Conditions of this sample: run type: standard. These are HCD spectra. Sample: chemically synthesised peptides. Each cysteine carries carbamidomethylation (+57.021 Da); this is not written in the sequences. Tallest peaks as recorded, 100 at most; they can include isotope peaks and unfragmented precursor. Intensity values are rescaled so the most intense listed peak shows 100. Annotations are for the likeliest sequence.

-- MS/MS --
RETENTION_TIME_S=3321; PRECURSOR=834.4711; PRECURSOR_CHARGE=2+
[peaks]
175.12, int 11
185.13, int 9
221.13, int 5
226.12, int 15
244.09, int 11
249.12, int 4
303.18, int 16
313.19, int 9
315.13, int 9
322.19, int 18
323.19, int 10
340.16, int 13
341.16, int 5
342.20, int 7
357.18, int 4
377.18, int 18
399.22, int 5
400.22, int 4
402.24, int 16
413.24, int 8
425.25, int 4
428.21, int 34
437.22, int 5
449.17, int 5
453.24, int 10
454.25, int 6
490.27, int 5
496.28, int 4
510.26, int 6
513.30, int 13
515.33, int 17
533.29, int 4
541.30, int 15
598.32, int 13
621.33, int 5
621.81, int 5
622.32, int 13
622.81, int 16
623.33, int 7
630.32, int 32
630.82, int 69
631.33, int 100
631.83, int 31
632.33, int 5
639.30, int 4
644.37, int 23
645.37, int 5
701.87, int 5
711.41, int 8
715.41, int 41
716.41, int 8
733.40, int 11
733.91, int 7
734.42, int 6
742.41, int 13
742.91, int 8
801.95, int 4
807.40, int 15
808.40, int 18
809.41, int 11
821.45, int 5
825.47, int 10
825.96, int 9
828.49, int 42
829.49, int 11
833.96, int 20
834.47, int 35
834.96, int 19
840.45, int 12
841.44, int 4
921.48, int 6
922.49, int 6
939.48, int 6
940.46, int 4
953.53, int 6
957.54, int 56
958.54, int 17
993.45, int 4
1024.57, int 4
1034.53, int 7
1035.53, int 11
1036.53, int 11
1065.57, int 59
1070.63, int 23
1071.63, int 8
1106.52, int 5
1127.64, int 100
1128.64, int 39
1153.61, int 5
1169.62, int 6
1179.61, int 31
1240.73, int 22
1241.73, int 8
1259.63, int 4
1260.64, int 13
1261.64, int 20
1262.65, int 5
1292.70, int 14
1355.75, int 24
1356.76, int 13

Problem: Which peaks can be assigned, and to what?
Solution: 175.12 (y_1+), 303.18 (y_2+), 402.24 (y_3+), 515.33 (y_4+), 644.37 (y_5+), 715.41 (y_6+), 828.49 (y_7+), 957.54 (y_8+), 1070.63 (y_9+), 1127.64 (y_10+), 1240.73 (y_11+), 1355.75 (y_12+), 742.41 (y_13++), 185.13 (b_2+), 313.19 (b_3+), 428.21 (b_4+), 541.30 (b_5+), 598.32 (b_6+), 711.41 (b_7+), 840.45 (b_8+), 953.53 (b_9+), 1024.57 (b_10+), 1153.61 (b_11+), 733.40 (y_13-H2O++), 400.22 (a_4+), 513.30 (a_5+), 825.47 (prec-H2O++), 834.47 (prec++), 244.09 (int(QD)), 315.13 (int(AQD)), 342.20 (int(ELV)), 357.18 (int(QDL)), 399.22 (int(DLGL)), 413.24 (int(LGLE)), 645.37 (y_5+ isotope), 716.41 (y_6+ isotope), 733.91 (y_13-H2O++ isotope), 742.91 (y_13++ isotope), 825.96 (prec-H2O++ isotope), 829.49 (y_7+ isotope), 841.44 (b_8+ isotope), 958.54 (y_8+ isotope), 1071.63 (y_9+ isotope), 1128.64 (y_10+ isotope), 1241.73 (y_11+ isotope), 1356.76 (y_12+ isotope)

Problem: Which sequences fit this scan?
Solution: IAQDLGLELAELVQR, 99%

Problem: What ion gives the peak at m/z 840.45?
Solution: Peak at m/z 840.45, assigned b_8+: the first 8 residues (IAQDLGLE), charge 1+.

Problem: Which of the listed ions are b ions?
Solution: b2, b3, b4, b5, b6, b7, b8, b9, b10 and b11.

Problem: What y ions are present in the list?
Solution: y1, y2, y3, y4, y5, y6, y7, y8, y9, y10, y11, y12 and y13.